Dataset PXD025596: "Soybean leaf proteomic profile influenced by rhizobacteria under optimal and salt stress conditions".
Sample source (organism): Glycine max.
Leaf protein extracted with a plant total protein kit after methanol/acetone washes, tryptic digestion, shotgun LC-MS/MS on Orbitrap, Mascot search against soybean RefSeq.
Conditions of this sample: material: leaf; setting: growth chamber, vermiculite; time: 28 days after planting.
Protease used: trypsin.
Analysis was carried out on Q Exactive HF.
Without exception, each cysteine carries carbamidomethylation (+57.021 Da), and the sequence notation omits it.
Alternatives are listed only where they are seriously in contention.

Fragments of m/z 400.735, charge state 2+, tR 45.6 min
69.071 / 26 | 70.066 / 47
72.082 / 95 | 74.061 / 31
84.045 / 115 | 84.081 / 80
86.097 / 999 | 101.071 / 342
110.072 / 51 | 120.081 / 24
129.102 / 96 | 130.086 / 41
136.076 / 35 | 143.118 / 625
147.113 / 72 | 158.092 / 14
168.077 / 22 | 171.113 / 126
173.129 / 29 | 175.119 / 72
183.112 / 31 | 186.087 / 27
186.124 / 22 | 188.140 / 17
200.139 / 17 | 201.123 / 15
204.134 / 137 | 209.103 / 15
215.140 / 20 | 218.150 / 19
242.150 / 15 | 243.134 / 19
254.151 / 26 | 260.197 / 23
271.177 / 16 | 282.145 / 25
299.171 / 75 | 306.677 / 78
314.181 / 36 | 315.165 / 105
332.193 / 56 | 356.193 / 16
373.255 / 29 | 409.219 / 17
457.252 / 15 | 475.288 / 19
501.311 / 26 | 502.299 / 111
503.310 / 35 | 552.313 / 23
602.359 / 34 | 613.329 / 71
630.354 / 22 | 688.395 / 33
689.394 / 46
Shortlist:
- GLQGLQGK (firm, 99%)
Modifications: none
Backbone bonds with an ion: 6 of 7
Annotated peaks: imm L/I at 86.097, a2 at 143.118, imm Q at 101.071, y2 at 204.134, b2 at 171.113, imm Q-NH3 at 84.045, y5 at 502.299, y3-NH3 at 315.165, y1-H2O at 129.102, imm K-NH3 at 84.081, b3 at 299.171, y1 at 147.113, y6-NH3 at 613.329, y3 at 332.193, y1-NH3 at 130.086, y3-H2O at 314.181, QG internal at 186.087, b3-NH3 at 282.145, y2-H2O at 186.124, y6 at 630.354, b4 at 356.193, a3 at 271.177, LQ internal at 242.150, QG-CO internal at 158.092